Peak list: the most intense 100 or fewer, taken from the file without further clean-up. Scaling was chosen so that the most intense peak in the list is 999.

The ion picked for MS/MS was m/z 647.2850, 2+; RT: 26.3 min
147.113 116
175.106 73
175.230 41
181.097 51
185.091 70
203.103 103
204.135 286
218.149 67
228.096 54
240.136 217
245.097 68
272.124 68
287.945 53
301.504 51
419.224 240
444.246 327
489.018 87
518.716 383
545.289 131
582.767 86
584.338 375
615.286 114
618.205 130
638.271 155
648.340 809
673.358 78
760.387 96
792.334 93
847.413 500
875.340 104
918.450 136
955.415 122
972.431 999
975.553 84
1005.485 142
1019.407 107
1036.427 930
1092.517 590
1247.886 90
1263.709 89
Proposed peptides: {"(ac)-SKPM(ox)EEDTNGK": "near certain"}
Elemental formula: C51H84N14O23S | Calculated monoisotopic mass: 1292.5554 Da | Error: +0.0 ppm | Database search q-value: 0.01 | Observed mass: 1292.555 Da
Assigned peaks: 972.43 = y9-CH4SO; 1036.43 = y9; 518.72 = y9++; 204.14 = y2; 419.22 = y4; 240.14 = b2-H2O; 638.27 = p-H2O++; 618.21 = int PM(ox)EED; 147.11 = y1; 615.29 = p-CH4SO++; 1019.41 = y9-NH3; 875.34 = b7; 792.33 = y7; 582.77 = y10++

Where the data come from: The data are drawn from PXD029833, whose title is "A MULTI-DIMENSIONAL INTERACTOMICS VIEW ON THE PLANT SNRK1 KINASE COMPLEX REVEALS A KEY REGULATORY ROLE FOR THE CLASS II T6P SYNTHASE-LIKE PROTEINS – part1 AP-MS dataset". The sample originates from Arabidopsis thaliana. Protease: trypsin.